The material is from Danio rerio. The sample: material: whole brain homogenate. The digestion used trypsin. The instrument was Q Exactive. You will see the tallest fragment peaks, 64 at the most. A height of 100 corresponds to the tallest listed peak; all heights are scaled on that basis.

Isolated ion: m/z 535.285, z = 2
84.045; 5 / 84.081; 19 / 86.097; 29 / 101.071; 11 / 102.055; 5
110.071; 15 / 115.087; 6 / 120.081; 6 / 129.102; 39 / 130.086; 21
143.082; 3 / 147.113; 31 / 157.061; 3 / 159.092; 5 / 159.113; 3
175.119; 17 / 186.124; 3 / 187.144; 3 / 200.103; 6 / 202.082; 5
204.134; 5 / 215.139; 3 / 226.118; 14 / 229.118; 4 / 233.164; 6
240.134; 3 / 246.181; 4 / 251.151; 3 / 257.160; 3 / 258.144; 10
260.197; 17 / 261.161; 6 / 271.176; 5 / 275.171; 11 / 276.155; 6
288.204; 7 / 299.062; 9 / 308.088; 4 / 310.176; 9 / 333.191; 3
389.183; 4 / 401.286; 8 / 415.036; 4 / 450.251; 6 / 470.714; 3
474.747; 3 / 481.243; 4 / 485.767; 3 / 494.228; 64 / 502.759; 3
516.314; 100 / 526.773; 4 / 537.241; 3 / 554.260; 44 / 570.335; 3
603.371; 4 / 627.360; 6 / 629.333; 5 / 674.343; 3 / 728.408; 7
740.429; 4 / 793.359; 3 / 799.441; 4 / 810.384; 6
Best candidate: SNQHTLEIK, 99%
Mods: none
Formula: C45H76N14O16
Calculated mass: 1068.5564 Da
Intensity explained: 32%
Backbone bonds with an ion: 5 of 8
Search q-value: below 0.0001
From protein: CAP-Gly domain-containing linker protein 2 isoform X1 (clip2, A0A8M9Q4W2)
Species: Danio rerio
Precursor neutral mass: 1068.555 Da
Residues the ladder does not order: S1-N2, T5-E7
Fragment ions: 129.102 = y1-H2O | 147.113 = y1 | 86.097 = L/I immonium | 130.086 = y1-NH3 | 84.081 = K-NH3 immonium | 260.197 = y2 | 110.071 = H immonium | 101.071 = Q immonium | 84.045 = E-H2O immonium | 102.055 = E immonium | 202.082 = b2 | 740.429 = y6 | 526.773 = precursor-NH3++ | 603.371 = y5 | 481.243 = int(HTLE)